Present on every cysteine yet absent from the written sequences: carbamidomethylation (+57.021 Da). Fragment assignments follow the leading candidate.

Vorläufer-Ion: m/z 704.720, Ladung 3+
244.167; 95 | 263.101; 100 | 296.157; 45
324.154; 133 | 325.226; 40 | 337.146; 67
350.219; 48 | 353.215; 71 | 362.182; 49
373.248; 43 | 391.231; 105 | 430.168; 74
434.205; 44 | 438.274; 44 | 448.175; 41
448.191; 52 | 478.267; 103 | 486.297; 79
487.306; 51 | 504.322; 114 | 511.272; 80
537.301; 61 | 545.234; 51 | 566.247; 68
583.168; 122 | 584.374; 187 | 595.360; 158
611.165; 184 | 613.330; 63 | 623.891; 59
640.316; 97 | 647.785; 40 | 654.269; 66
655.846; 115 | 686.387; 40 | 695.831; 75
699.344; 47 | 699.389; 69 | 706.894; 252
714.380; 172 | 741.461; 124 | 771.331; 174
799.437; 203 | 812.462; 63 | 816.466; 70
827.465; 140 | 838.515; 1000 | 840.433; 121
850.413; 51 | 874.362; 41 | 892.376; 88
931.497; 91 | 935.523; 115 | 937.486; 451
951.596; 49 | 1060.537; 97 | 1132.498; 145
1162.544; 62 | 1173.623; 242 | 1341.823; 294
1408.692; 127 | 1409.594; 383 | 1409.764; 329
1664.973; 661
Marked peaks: y2 (244.167), y5 (486.297), y8 (741.461), y9 (838.515), y10 (951.596), y14 (1341.823), y17 (1664.973), b2 (263.101), b4 (448.175), b5 (545.234), b7 (771.331), b4-H2O (430.168), int. PPE (324.154), int. PGVV (353.215), int. PPPV (391.231)
Match: FDGQPPEPPPVIPGVVGGKPK, probability 0.90
Mods: none | Chemical formula: C99H154N24O27 | Monoisotopic mass: 2111.1415 Da | Share of listed intensity explained: 36% | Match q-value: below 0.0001 | Species: Caulobacter vibrioides | Residues whose order the peaks leave open: F1-D2, G3-Q4, P6-E7, P8-V11, G14-V16, G17-K19, P20-K21
Looks chimeric with: VHLEDGSWVLVR, 2+, precursor 705.38. Ions: b3 (350.219), y7 (816.466), y8 (931.497), y9 (1060.537), y10 (1173.623)

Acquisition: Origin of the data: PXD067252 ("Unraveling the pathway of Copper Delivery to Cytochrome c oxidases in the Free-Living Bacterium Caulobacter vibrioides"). The sample was prepared from Caulobacter vibrioides NA1000. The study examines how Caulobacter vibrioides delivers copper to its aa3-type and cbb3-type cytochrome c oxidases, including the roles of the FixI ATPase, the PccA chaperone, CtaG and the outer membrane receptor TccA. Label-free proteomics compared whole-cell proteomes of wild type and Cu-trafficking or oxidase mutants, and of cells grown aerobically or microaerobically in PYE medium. Proteins were cut into peptides with trypsin. Data acquired on timsTOF Pro.